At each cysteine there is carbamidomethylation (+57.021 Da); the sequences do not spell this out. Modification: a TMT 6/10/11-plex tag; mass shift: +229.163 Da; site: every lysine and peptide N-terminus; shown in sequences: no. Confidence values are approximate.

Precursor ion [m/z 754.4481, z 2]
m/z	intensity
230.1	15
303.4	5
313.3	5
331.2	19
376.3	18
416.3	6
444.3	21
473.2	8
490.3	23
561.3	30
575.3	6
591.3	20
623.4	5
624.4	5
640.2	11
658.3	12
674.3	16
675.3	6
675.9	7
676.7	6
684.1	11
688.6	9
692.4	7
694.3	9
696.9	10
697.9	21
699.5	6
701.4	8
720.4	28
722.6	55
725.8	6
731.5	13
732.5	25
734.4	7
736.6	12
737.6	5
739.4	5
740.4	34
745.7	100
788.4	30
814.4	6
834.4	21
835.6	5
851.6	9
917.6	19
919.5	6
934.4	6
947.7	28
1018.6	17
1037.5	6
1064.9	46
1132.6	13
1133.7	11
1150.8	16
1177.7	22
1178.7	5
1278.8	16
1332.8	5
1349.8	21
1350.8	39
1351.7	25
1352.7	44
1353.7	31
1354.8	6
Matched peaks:
m/z 331.2: b1
m/z 376.3: y1
m/z 416.3: a2
m/z 444.3: b2
m/z 473.2: y2-NH3
m/z 490.3: y2
m/z 561.3: y3
m/z 591.3: b3
m/z 674.3: y4
m/z 675.3: y4 M+1
m/z 692.4: a4
m/z 720.4: b4
m/z 745.7: precursor-H2O(2+)
m/z 788.4: y5
m/z 834.4: b5
m/z 835.6: b5 M+1
m/z 917.6: y6
m/z 919.5: a6
m/z 1018.6: b7
m/z 1132.6: b8
m/z 1133.7: b8 M+1
m/z 1177.7: y8
m/z 1178.7: y8 M+1
First choice: TIFENLANK (confidence 99%)
Chemical formula: C63[13C]8H116N14[15N]2O19 | Calculated mass: 1506.8812 Da | Precursor error: +0.3 ppm | Intensity explained: 42% | From protein: Serotransferrin (TF, P02787) | Protein positions: 228-236 | Precursor neutral mass: 1506.882 Da | Residues whose order the peaks leave open: none

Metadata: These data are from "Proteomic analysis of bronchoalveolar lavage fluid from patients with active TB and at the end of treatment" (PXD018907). Source organism: Homo sapiens. Exploratory study of the host proteome in bronchoalveolar lavage fluid supernatant from tuberculosis patients, comparing active pretreatment TB cases with clinically cured patients at the end of standard 6-month therapy (one of whom later relapsed). All ten patient samples were multiplexed in a single TMT 10-plex set and fractionated into 10 fractions before LC-MS. Sample conditions: material: bronchoalveolar lavage fluid supernatant; mixed groups: active TB pretreatment and end of treatment in one TMT set; extract: albumin and IgG depleted, C18 StageTip fractionated peptides; fraction: fraction 6. Peptides were produced with trypsin as the protease. MS instrument: Orbitrap Fusion Lumos | fragmentation: CID. Fragment tolerance: 0.5 m/z.